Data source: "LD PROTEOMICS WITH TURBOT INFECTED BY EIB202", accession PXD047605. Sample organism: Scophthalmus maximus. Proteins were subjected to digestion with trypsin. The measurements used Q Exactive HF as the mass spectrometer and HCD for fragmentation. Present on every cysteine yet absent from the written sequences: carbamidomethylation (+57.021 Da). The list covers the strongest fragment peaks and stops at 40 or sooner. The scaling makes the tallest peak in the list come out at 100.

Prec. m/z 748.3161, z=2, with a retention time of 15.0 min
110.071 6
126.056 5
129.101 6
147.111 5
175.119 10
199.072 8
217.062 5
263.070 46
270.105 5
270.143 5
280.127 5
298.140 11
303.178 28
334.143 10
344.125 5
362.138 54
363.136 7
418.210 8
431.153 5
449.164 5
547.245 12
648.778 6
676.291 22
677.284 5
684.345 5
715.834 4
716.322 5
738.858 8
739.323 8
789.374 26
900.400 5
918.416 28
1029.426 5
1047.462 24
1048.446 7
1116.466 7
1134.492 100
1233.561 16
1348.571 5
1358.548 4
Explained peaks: 175.119 = y1+ +R, 303.178 = y2+ +Q, 547.245 = y4+ +ED, 676.291 = y5+ +E, 789.374 = y6+ +L, 918.416 = y7+ +E, 1047.462 = y8+ +E, 1134.492 = y9+ +S, 1233.561 = y10+ +V, 263.070 = b2+ +M[Oxidation]D, 362.138 = b3+ +V, 900.400 = y7-H2O+, 199.072 = b2-CH4SO+, 298.140 = b3-CH4SO+, 344.125 = b3-H2O+, 334.143 = a3+
Assignment: M[Oxidation]DVSEELEEDQR, firm
Mods: oxidation on M1
Calculated monoisotopic mass: 1494.6144 Da
Mass error: +2.2 ppm
Share of listed intensity explained: 75%
Bond coverage: 9 of 11
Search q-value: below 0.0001
Order not shown by the fragments: M1-D2, E9-D10